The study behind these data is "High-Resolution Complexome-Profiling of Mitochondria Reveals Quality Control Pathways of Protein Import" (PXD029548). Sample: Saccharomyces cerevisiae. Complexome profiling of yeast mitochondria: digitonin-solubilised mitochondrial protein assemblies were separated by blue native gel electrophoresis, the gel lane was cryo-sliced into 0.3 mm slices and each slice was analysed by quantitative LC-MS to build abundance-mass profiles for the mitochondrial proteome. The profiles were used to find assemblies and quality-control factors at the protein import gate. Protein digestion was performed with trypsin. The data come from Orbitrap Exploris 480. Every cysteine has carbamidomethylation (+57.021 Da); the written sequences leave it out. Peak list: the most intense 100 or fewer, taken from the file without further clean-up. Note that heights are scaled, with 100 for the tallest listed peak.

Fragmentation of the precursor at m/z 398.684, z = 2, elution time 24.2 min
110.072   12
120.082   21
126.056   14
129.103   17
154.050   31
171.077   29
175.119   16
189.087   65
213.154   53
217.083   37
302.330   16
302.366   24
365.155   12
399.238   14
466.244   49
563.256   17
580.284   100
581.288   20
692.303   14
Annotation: [(175.12, "y1"), (466.24, "y4"), (580.28, "y5"), (217.08, "b2"), (563.26, "y5-NH3"), (692.30, "y6-NH3"), (189.09, "a2"), (120.08, "immonium F"), (581.29, "y5 13C")]
Potential peptides:
1. SENGFSR	fairly confident
Modifications: none | Calculated monoisotopic mass: 795.3511 Da | Explained intensity: 61% | Bonds covered: 3 of 6 | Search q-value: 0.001 | Protein match: Large ribosomal subunit protein uL4m (YML6, P51998) | Precursor neutral mass: 795.353 Da